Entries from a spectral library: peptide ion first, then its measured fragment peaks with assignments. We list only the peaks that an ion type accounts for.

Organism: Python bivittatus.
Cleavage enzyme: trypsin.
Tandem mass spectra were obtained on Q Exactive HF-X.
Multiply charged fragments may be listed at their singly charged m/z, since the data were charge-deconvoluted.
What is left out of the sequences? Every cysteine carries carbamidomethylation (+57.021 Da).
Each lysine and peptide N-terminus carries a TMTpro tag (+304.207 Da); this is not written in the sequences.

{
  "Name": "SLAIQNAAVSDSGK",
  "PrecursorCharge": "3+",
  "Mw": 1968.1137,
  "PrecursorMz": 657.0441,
  "x": [158.0925, 186.0875, 242.1501, 243.1090, 257.1251, 305.2148, 314.1463, 356.1932, 392.2469, 451.3203, 505.3310, 508.3416, 548.3738, 576.3683, 595.3738, 661.4562, 689.4523, 710.4014, 779.4235, 797.4326, 817.5109, 896.5001, 1002.5907],
  "int": [4, 6, 7, 15, 4, 15, 6, 7, 5, 32, 14, 26, 4, 100, 29, 4, 25, 16, 6, 17, 8, 4, 54],
  "ann": ["int. NA-CO", "int. NA", "int. IQ", "int. QN", "int. NAA", "cleaved tag", "int. QNA", "int. IQN", "b1", "y1", "b2", "y2", "a3", "b3", "y3", "a4", "b4", "y4", "y5-H2O", "y5", "b5", "y6", "b7"]
}
Chance of being right: 99%